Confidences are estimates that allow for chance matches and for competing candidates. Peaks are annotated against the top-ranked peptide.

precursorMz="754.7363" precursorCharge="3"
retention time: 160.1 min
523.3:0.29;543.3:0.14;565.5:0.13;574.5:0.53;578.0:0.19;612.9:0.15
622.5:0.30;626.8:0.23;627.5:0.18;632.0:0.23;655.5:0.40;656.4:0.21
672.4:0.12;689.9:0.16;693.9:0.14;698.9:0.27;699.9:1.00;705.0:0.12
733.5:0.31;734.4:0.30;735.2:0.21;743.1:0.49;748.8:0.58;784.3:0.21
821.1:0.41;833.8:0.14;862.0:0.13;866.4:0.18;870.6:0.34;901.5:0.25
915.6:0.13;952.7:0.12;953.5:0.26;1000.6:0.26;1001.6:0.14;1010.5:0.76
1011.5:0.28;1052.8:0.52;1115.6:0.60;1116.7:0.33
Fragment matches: b16^3 699.9, y7 1010.5, b9 1115.6, precursor-18^3 748.8, y8^2 574.5, b14^2 821.1, b11^2 655.5, b15^2 870.6, b9 isotope 1116.7, y3 622.5, y2 523.3, y7 isotope 1011.5, b12^2 698.9, b8 1000.6, y6 953.5, b7 901.5, y9^2 632.0, b10^2 626.8, y5 866.4, b12-18^2 689.9, b8 isotope 1001.6, b3 543.3, y16^2 952.7
Putative peptide: [TMT6plex]-EALLSSAVDHGSDEVK[TMT6plex]F (99%)
PTMs: a TMT 6/10/11-plex tag on the N-terminus and a TMT 6/10/11-plex tag on K16 | Theoretical neutral mass: 2261.1945 Da | Explained intensity: 69% | Bonds covered: 11 of 16 | Protein: T-complex protein 1 subunit beta (Cct2, Q5XIM9) | Organism: Rattus norvegicus | Observed mass: 2261.187 Da

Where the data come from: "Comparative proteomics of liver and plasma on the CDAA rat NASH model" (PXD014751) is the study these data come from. The sample was taken from Rattus norvegicus. Experimental condition: strain: Han Wistar (RjHan:WI); time: 12 weeks on diet; diet: CDAA and CSAA animals mixed in one TMT plex. The digest was prepared with trypsin. Instrument: Orbitrap Fusion Lumos (fragmentation by CID). Expect fragment mass errors of up to 0.5 m/z.